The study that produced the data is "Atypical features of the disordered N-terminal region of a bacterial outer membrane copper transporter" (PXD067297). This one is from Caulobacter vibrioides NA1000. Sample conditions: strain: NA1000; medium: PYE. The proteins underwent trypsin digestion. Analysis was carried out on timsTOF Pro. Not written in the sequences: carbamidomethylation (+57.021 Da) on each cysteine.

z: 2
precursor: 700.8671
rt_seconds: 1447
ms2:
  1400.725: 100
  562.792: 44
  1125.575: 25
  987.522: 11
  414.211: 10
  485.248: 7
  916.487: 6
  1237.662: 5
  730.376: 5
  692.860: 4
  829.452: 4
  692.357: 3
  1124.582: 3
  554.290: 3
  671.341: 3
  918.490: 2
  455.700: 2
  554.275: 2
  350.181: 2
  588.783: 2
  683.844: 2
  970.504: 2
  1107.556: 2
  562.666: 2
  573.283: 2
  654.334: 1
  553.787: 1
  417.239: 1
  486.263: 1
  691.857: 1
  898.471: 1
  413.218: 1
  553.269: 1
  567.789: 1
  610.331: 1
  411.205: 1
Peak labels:
417.239 → y3
730.376 → y6
829.452 → y7
916.487 → y8
987.522 → y9
1124.582 → y10
562.792 → y10²⁺
1237.662 → y11
414.211 → b3
485.248 → b4
671.341 → b6
898.471 → y8-H2O
970.504 → y9-NH3
1107.556 → y10-NH3
553.787 → y10-H2O²⁺
610.331 → y11-H2O²⁺
554.275 → b5-H2O
691.857 → p-H2O²⁺
692.357 → p-NH3²⁺
1400.725 → p
692.860 → p-NH3²⁺ iso1
Plausible peptides:
1. YIHASVQNALER, 0.99
Formula: C61H97N19O19; Monoisotopic mass: 1399.7208 Da; Mass error: -0.8 ppm; Share of listed intensity explained: 82%; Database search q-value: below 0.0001; Source protein: Serine--tRNA ligase (serS, B8GX53); Species: Caulobacter vibrioides; Termini: one end was not made by the enzyme